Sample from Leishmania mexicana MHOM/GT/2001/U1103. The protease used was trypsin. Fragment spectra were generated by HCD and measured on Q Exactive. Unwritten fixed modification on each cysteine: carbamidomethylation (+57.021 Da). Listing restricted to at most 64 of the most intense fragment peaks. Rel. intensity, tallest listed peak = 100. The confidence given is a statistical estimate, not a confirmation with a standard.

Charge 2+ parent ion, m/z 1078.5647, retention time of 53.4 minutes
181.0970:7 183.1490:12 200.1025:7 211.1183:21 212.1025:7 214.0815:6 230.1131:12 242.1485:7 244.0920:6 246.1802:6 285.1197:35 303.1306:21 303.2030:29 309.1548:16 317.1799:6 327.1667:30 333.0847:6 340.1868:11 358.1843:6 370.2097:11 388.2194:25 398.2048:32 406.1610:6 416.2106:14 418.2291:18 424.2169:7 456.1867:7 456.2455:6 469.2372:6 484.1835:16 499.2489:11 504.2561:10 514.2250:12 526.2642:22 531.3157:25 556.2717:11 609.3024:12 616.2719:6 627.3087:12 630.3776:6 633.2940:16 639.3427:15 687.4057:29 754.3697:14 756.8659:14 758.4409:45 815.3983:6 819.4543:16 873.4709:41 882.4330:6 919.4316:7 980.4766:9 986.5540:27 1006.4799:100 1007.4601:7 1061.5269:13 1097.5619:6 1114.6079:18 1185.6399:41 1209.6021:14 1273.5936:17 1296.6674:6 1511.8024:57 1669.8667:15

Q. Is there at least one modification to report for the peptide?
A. No, none.

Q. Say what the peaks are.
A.
ion	m/z
internal-QA	200.10
internal-TQ-H2O	212.10
internal-TQ	230.11
internal-QI	242.15
internal-DAG	244.09
y2	246.18
b4-H2O	285.12
b4	303.13
y3	303.20
internal-PTQ-H2O	309.15
internal-PTQ	327.17
a5	388.22
b5-H2O	398.20
b5	416.21
y4	418.23
b6-H2O	469.24
b7-H2O	526.26
y5	531.32
b8-H2O	627.31
y6	630.38
internal-PTQAQI	639.34
y7	687.41
y8	758.44
y9	873.47
y10	986.55
y11-NH3	1097.56
y11	1114.61
y12	1185.64
y13-NH3	1296.67
y15	1511.80
y17	1669.87

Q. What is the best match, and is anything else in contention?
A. ASSGIAGTPTQAQIDAGVLDGVK
Estimated confidence: 99%